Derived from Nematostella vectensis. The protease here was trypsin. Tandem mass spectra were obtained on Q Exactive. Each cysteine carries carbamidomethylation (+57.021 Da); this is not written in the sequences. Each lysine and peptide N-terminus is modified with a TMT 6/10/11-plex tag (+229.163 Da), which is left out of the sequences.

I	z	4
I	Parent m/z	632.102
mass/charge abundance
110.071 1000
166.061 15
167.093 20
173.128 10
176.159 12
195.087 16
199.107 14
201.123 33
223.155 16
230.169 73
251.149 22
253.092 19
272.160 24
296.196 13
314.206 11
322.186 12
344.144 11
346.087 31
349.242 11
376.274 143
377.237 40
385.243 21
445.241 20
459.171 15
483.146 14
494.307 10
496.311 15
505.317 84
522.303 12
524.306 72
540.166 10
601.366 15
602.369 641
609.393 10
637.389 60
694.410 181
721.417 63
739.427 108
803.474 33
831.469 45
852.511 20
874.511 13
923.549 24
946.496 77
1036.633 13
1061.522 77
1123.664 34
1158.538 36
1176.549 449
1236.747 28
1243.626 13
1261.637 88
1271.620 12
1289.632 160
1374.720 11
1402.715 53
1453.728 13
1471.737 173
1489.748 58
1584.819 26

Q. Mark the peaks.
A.
| m/z | ion |
|---|---|
| 110.071 | imm H |
| 167.093 | int. GH-CO |
| 173.128 | int. IS-CO |
| 195.087 | int. GH |
| 201.123 | int. IS |
| 223.155 | int. LH-CO |
| 230.169 | cleaved tag |
| 251.149 | int. LH |
| 253.092 | int. HD |
| 272.160 | int. SLA |
| 296.196 | int. IIS-H2O |
| 314.206 | int. IIS |
| 322.186 | int. ALH |
| 344.144 | int. DDI |
| 346.087 | int. DDD |
| 349.242 | a1 |
| 376.274 | y1 |
| 377.237 | b1 |
| 385.243 | int. ISLA |
| 459.171 | int. DDDI |
| 483.146 | int. HDDD |
| 496.311 | a2 |
| 505.317 | y2 |
| 524.306 | b2 |
| 602.369 | y3 |
| 609.393 | a3 |
| 637.389 | b3 |
| 694.410 | b4 |
| 721.417 | y4-H2O |
| 739.427 | y4 |
| 803.474 | a5 |
| 831.469 | b5 |
| 852.511 | y5 |
| 923.549 | y6 |
| 946.496 | b6 |
| 1036.633 | y7 |
| 1061.522 | b7 |
| 1123.664 | y8 |
| 1158.538 | b8-H2O |
| 1176.549 | b8 |
| 1236.747 | y9 |
| 1261.637 | a9 |
| 1271.620 | b9-H2O |
| 1289.632 | b9 |
| 1374.720 | a10 |
| 1402.715 | b10 |
| 1471.737 | b11-H2O |
| 1489.748 | b11 |
| 1584.819 | b12-H2O |

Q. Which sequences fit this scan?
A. FFLGHDDDIISLALHPEK
Estimated confidence: firm, 99%
Next best: -